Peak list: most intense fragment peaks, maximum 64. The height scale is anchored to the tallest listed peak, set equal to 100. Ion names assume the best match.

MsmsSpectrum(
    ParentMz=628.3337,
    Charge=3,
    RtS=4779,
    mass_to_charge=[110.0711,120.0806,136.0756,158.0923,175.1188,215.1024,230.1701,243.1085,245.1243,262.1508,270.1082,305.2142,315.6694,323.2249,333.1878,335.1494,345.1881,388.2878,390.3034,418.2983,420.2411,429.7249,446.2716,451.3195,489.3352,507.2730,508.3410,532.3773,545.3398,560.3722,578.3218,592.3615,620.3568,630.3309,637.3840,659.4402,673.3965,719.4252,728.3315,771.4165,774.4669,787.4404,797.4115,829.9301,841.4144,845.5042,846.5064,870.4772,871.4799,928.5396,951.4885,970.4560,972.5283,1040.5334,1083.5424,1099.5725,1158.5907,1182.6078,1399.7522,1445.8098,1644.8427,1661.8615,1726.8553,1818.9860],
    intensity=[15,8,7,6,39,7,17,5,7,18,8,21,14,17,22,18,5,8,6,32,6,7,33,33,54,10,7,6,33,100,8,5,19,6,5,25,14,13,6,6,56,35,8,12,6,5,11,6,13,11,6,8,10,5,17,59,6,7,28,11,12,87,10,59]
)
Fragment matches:
158.0923 → y1-NH3+
175.1188 → y1+
245.1243 → y2-NH3+
262.1508 → y2+
305.2142 → tag ion
345.1881 → y3-CH4SO+
420.2411 → b1+
507.2730 → b2+
592.3615 → a3+
620.3568 → b3+
630.3309 → y5-CH4SO+
719.4252 → b4+
1399.7522 → y12-CH4SO+
Matches: {"(tmtpro)-DSIVLELDREM(ox)SR": 0.90}
Modifications: a TMTpro tag on the N-terminus and oxidation on M11; Elemental formula: C72[13C]7H136N20[15N]2O28S; Theoretical neutral mass: 1881.9791 Da; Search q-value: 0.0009; Source protein: Coatomer subunit epsilon (Cope, O89079)
Probably mixed in: (tmtpro)-LAAVDATM(ox)NQVLASR (3+, m/z 627.35): y3+ 333.1878, y4+ 446.2716, b2+ 489.3352, y5+ 545.3398, b3+ 560.3722, b4+ 659.4402, y6+ 673.3965, b5+ 774.4669, y7+ 787.4404, b6+ 845.5042

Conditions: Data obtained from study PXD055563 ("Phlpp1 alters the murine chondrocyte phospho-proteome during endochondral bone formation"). Species of origin: Mus musculus. The sample: material: chondrocytes; extract: total protein (unenriched); fraction: 06. The digestion used trypsin. Acquisition was done on Orbitrap Fusion Lumos.